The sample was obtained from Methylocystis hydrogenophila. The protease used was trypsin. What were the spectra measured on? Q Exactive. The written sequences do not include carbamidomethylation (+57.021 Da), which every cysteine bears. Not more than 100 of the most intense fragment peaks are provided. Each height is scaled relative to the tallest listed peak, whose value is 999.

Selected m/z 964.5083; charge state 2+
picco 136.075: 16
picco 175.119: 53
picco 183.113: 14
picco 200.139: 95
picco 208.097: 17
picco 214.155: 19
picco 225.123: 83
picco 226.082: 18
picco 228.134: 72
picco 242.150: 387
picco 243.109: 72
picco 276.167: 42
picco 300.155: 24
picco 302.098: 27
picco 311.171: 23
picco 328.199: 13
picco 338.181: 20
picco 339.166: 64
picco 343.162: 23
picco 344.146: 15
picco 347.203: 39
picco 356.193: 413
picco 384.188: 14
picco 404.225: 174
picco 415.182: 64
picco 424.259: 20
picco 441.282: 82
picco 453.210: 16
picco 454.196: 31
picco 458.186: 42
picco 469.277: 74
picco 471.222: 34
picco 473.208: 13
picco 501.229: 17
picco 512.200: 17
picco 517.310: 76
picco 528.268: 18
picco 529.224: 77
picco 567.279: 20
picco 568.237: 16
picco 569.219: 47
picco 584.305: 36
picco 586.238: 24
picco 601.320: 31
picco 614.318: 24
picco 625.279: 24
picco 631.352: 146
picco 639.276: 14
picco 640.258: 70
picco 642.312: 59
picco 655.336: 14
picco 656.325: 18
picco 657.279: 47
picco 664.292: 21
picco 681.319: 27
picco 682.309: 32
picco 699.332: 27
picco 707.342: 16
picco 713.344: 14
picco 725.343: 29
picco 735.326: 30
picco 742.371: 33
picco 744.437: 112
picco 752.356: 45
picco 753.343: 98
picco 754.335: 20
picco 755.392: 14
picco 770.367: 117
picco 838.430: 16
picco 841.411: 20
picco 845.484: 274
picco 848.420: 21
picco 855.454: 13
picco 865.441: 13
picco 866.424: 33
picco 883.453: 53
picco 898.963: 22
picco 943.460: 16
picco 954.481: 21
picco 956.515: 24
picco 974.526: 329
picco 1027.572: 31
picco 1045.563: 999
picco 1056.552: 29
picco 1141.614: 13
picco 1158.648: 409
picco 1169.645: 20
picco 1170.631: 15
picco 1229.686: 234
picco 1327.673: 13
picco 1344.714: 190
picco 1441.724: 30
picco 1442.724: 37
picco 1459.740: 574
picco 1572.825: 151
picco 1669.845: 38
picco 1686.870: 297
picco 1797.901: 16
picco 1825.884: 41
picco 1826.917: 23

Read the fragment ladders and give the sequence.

The precursor ion (m/z 964.5083, charge 2+) has a neutral mass of 1927.002 Da.

y fragments, read from the C-terminus, starting with one water and one proton (19.018):
y1 175.119: +156.101 = R
y2 276.167: +101.048 = T
y3 347.203: +71.036 = A
y4 404.225: +57.022 = G
y5 517.310: +113.085 = L/I
y6 631.352: +114.042 = N
y7 744.437: +113.085 = L/I
y8 845.484: +101.047 = T
y9 974.526: +129.042 = E
y10 1045.563: +71.037 = A
y11 1158.648: +113.085 = L/I
y12 1229.686: +71.038 = A
y13 1344.714: +115.028 = D
y14 1459.740: +115.026 = D
y15 1572.825: +113.085 = L/I
y16 1686.870: +114.045 = N
What is left from the last y ion to MH+: 241.14 = a mass that would fit L/I + Q

Reading from the N-terminal end, the b series starts at a proton (1.007):
b2 242.150: +241.143 = a mass that would fit L/I + Q
b3 356.193: +114.043 = N
b4 469.277: +113.084 = L/I
b5 584.305: +115.028 = D
b6 699.332: +115.027 = D
b7 770.367: +71.035 = A
b8 883.453: +113.086 = L/I
b9 954.481: +71.028 = A

Sequence with mass gaps: [241.143]NLDDALAETLNLGATR. Read L as L or I.

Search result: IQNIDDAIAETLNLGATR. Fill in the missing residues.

241.143: IQ, 241.143 by calculation
The peptide's calculated mass is 1927.001 Da.

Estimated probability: 99%
What each peak is: 175.119 [y1]; 276.167 [y2]; 347.203 [y3]; 404.225 [y4]; 517.310 [y5]; 631.352 [y6]; 744.437 [y7]; 845.484 [y8]; 974.526 [y9]; 1045.563 [y10]; 1158.648 [y11]; 1229.686 [y12]; 1344.714 [y13]; 1459.740 [y14]; 1572.825 [y15]; 1686.870 [y16]; 242.150 [b2]; 356.193 [b3]; 469.277 [b4]; 584.305 [b5]; 699.332 [b6]; 770.367 [b7]; 883.453 [b8]; 954.481 [b9]; 956.515 [y9-H2O]; 1141.614 [y11-NH3]; 1441.724 [y14-H2O]; 1442.724 [y14-NH3]; 1669.845 [y16-NH3]; 1797.901 [y17-NH3]; 898.963 [y17-H2O++]; 225.123 [b2-NH3]; 338.181 [b3-H2O]; 339.166 [b3-NH3]; 567.279 [b5-NH3]; 681.319 [b6-H2O]; 682.309 [b6-NH3]; 752.356 [b7-H2O]; 753.343 [b7-NH3]; 865.441 [b8-H2O]; 866.424 [b8-NH3]; 214.155 [a2]; 328.199 [a3]; 441.282 [a4]; 742.371 [a7]; 855.454 [a8]; 200.139 [NI-CO internal]; 228.134 [NI internal]; 243.109 [QN internal]; 300.155 [DAI internal]; 302.098 [DDA internal]; 343.162 [NID internal]; 344.146 [IDD internal]; 415.182 [IDDA internal]; 458.186 [NIDD internal]; 471.222 [QNID internal]